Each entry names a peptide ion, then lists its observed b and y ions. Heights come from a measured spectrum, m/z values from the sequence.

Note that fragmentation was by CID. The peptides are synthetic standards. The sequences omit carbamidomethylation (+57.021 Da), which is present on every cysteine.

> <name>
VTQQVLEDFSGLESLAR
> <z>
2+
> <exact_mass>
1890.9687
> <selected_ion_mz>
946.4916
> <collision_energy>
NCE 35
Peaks
329.1819 -- 2 = b3
359.2401 -- 6 = y3
446.2722 -- 35 = y4
457.2405 -- 10 = b4
556.3090 -- 28 = b5
575.3148 -- 51 = y5
669.3930 -- 25 = b6
688.3988 -- 16 = y6
745.4203 -- 82 = y7
782.4043 -- 5 = y14^2
798.4356 -- 26 = b7
832.4523 -- 73 = y8
846.4336 -- 24 = y15^2
896.9574 -- 6 = y16^2
913.4625 -- 24 = b8
979.5208 -- 39 = y9
1060.5310 -- 35 = b9
1094.5476 -- 71 = y10
1147.5630 -- 30 = b10
1204.5845 -- 7 = b11
1223.5902 -- 81 = y11
1317.6685 -- 32 = b12
1336.6743 -- 100 = y12
1435.7427 -- 19 = y13
1446.7111 -- 31 = b13
1533.7432 -- 5 = b14
1563.8013 -- 9 = y14
1646.8271 -- 7 = b15
1717.8643 -- 10 = b16

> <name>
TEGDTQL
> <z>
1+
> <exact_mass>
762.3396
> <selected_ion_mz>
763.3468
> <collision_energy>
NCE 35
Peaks
260.1605 -- 7 = y2
361.2082 -- 18 = y3
403.1460 -- 21 = b4
476.2351 -- 3 = y4
504.1936 -- 36 = b5
533.2566 -- 25 = y5
632.2522 -- 100 = b6
662.2991 -- 2 = y6

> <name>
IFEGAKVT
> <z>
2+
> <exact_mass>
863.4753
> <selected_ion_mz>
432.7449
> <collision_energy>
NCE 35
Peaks
219.1339 -- 2 = y2
261.1598 -- 51 = b2
302.6687 -- 1 = y6^2
347.2289 -- 5 = y3
373.2158 -- 5 = b7^2
376.2029 -- 5 = y7^2
390.2024 -- 16 = b3
418.2660 -- 17 = y4
475.2875 -- 31 = y5
518.2609 -- 3 = b5
604.3301 -- 100 = y6
646.3559 -- 4 = b6
745.4243 -- 23 = b7
751.3985 -- 6 = y7

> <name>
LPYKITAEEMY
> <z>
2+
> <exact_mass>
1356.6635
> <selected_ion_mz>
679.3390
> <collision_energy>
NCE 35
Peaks
211.1441 -- 2 = b2
313.1216 -- 21 = y2
374.2074 -- 5 = b3
442.1642 -- 5 = y3
458.7606 -- 3 = b8^2
502.3024 -- 10 = b4
523.2819 -- 39 = b9^2
571.2068 -- 11 = y4
574.2706 -- 24 = y9^2
588.8021 -- 100 = b10^2
615.3865 -- 14 = b5
622.7970 -- 58 = y10^2
642.2440 -- 12 = y5
716.4341 -- 24 = b6
743.2916 -- 6 = y6
787.4713 -- 17 = b7
856.3757 -- 4 = y7
916.5139 -- 34 = b8
984.4706 -- 6 = y8
1045.5564 -- 65 = b9
1147.5339 -- 11 = y9
1176.5969 -- 28 = b10
1244.5868 -- 3 = y10

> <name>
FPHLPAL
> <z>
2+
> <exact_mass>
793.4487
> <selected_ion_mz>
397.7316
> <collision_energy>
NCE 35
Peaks
132.1019 -- 28 = y1
203.1390 -- 9 = y2
245.1284 -- 2 = b2
275.6710 -- 2 = y5^2
296.6657 -- 17 = b5^2
300.1918 -- 58 = y3
324.1974 -- 2 = y6^2
332.1843 -- 47 = b6^2
382.1874 -- 22 = b3
413.2758 -- 6 = y4
495.2714 -- 34 = b4
550.3348 -- 4 = y5
592.3242 -- 11 = b5
647.3875 -- 6 = y6
663.3613 -- 100 = b6

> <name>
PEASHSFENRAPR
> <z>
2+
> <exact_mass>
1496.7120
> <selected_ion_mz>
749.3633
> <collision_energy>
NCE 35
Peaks
227.1026 -- 1 = b2
272.1717 -- 4 = y2
298.1397 -- 2 = b3
305.1350 -- 1 = b6^2
343.2088 -- 8 = y3
385.1718 -- 1 = b4
445.2356 -- 1 = y7^2
499.3099 -- 3 = y4
500.2120 -- 1 = b9^2
522.2307 -- 4 = b5
557.2811 -- 5 = y9^2
578.2625 -- 7 = b10^2
600.7971 -- 5 = y10^2
609.2627 -- 4 = b6
613.3528 -- 20 = y5
636.3156 -- 100 = y11^2
662.3074 -- 3 = b12^2
700.8369 -- 6 = y12^2
742.3954 -- 2 = y6
885.3737 -- 9 = b8
889.4639 -- 3 = y7
976.4959 -- 5 = y8
999.4166 -- 2 = b9
1113.5548 -- 2 = y9
1155.5178 -- 21 = b10
1226.5549 -- 7 = b11
1323.6077 -- 3 = b12

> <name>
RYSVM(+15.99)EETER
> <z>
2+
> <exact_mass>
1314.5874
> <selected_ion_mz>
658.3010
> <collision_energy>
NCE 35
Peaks
304.1616 -- 7 = y2
320.1717 -- 6 = b2
327.1574 -- 2 = b5^2
405.2092 -- 81 = y3
407.2037 -- 8 = b3
498.7188 -- 2 = y8^2
506.2722 -- 12 = b4
534.2518 -- 76 = y4
580.2504 -- 2 = y9^2
653.3076 -- 5 = b5
663.2944 -- 3 = y5
782.3502 -- 54 = b6
810.3298 -- 6 = y6
909.3982 -- 4 = y7
911.3928 -- 83 = b7
996.4302 -- 12 = y8
1012.4404 -- 14 = b8
1141.4830 -- 100 = b9
1159.4935 -- 35 = y9

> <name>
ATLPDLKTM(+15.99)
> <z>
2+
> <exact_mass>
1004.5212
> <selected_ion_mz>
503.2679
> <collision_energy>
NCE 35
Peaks
173.0921 -- 2 = b2
267.1009 -- 2 = y2
286.1761 -- 4 = b3
360.6835 -- 46 = y6^2
383.2289 -- 1 = b4
395.1959 -- 3 = y3
417.2255 -- 51 = y7^2
467.7493 -- 1 = y8^2
508.2799 -- 2 = y4
611.3399 -- 2 = b6
623.3069 -- 3 = y5
720.3597 -- 100 = y6
833.4437 -- 4 = y7

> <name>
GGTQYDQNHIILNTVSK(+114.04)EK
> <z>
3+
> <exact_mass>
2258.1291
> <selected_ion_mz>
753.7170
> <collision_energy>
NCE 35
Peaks
259.6503 -- 1 = y3^2
276.1554 -- 3 = y2
344.1565 -- 3 = b4
460.2458 -- 5 = y7^2
501.2072 -- 3 = b9^2
507.2198 -- 7 = b5
516.7878 -- 12 = y8^2
518.2933 -- 14 = y3
557.7493 -- 9 = b10^2
573.3299 -- 4 = y9^2
605.3253 -- 100 = y4
614.2913 -- 20 = b11^2
622.2467 -- 8 = b6
670.8333 -- 21 = b12^2
698.4014 -- 12 = y11^2
704.3937 -- 50 = y5
727.8548 -- 24 = b13^2
755.4229 -- 1 = y12^2
778.3786 -- 17 = b14^2
805.4414 -- 28 = y6
819.4521 -- 36 = y13^2
827.9128 -- 13 = b15^2
864.3483 -- 12 = b8
871.4288 -- 5 = b16^2
876.9656 -- 56 = y14^2
919.4843 -- 37 = y7
958.4973 -- 65 = y15^2
992.4978 -- 10 = b17^2
1001.4072 -- 7 = b9
1022.5266 -- 18 = y16^2
1032.5684 -- 29 = y8
1057.0190 -- 10 = b18^2
1073.0504 -- 3 = y17^2
1101.5612 -- 2 = y18^2
1114.4912 -- 3 = b10
1145.6525 -- 13 = y9
1227.5753 -- 6 = b11
1340.6593 -- 3 = b12